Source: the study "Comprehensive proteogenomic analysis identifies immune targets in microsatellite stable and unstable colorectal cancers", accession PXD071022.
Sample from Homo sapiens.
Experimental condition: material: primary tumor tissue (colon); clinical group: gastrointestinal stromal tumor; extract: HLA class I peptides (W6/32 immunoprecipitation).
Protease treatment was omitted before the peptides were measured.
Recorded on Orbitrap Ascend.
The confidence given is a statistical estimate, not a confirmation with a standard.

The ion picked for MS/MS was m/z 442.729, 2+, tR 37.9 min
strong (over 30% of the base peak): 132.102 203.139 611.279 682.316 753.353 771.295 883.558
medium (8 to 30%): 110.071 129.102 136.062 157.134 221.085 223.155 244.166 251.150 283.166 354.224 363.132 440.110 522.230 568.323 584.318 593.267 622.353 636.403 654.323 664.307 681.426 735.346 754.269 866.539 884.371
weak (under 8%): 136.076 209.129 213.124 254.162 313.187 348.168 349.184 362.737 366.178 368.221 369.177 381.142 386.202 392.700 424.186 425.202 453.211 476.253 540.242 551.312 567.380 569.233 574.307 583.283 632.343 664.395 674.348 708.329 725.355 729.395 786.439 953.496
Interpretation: HLDSSAAAI
How sure: very high, 99%
Other possibilities: none close
Mods: none; Chemical formula: C37H61N11O14; Theoretical neutral mass: 883.4399 Da; Explained intensity: 49%; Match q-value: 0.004; From protein: V-type proton ATPase subunit C 1 (ATP6V1C1, P21283); Organism: Homo sapiens; Neutral mass: 883.443 Da
Labelled peaks: y1+ = 132.102 | y2+ = 203.139 | b2+ = 251.150 | b3+ = 366.178 | b4+ = 453.211 | b5+ = 540.242 | b6+ = 611.279 | b7+ = 682.316 | b8+ = 753.353 | b3-H2O+ = 348.168 | b5-H2O+ = 522.230 | b6-H2O+ = 593.267 | b7-H2O+ = 664.307 | b8-H2O+ = 735.346 | a2+ = 223.155 | a6+ = 583.283 | a7+ = 654.323 | a8+ = 725.355 | imm. H = 110.071